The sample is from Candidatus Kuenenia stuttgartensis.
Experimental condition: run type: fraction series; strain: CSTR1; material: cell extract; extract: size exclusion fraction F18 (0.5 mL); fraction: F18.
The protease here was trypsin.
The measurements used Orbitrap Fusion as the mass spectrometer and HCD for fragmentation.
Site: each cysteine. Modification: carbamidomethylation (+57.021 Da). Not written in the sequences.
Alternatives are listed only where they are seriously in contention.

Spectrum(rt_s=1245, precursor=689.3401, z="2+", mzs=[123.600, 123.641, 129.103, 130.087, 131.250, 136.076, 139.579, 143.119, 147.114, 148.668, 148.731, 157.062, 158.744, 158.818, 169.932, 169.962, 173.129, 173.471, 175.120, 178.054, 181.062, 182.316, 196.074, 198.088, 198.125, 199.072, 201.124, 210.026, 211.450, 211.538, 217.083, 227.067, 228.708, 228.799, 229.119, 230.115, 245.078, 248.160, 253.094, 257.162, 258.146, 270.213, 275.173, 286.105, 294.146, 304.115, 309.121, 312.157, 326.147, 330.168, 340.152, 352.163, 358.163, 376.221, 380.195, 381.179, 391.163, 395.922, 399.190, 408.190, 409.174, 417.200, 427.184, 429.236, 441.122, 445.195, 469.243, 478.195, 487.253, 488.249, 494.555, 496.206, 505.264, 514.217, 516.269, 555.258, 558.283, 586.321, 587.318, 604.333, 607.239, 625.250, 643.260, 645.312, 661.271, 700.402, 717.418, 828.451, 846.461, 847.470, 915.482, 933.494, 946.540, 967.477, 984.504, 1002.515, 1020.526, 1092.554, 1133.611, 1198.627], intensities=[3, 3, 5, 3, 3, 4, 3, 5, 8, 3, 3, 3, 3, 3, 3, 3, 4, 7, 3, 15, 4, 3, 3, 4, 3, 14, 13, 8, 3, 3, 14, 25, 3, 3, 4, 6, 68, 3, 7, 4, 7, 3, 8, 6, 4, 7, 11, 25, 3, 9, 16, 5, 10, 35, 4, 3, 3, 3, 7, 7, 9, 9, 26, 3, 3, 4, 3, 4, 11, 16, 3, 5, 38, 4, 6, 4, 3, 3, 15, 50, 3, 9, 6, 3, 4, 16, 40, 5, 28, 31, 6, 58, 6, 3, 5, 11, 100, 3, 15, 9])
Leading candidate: EDISSEIVETQK (prob. 0.99)
Chemical formula: C57H96N14O25
Mass error: -1.1 ppm
Protein: Elongation factor Ts (tsf, Q1Q2J4)
Location: 111-122
Organism: Kuenenia stuttgartiensis
Neutral mass: 1376.666 Da
Peak assignments: 129.10 -> y(1)-H2O, 130.09 -> y(1)-NH3, 147.11 -> y(1), 173.13 -> int. IS-CO, 201.12 -> int. IS, 217.08 -> a(2), 227.07 -> b(2)-H2O, 229.12 -> int. DI, 230.12 -> int. TQ, 245.08 -> b(2), 257.16 -> y(2)-H2O, 258.15 -> y(2)-NH3, 275.17 -> y(2), 286.11 -> int. SSE-H2O, 304.12 -> int. SSE, 330.17 -> a(3), 340.15 -> b(3)-H2O, 358.16 -> b(3), 376.22 -> y(3), 417.20 -> a(4), 427.18 -> b(4)-H2O, 429.24 -> int. SEIV, 445.20 -> b(4), 487.25 -> y(4)-H2O, 505.26 -> y(4), 514.22 -> b(5)-H2O, 586.32 -> y(5)-H2O, 604.33 -> y(5), 643.26 -> b(6)-H2O, 661.27 -> b(6), 717.42 -> y(6), 828.45 -> y(7)-H2O, 846.46 -> y(7), 847.47 -> y(7) iso1, 915.48 -> y(8)-H2O, 933.49 -> y(8), 1002.52 -> y(9)-H2O, 1020.53 -> y(9), 1133.61 -> y(10)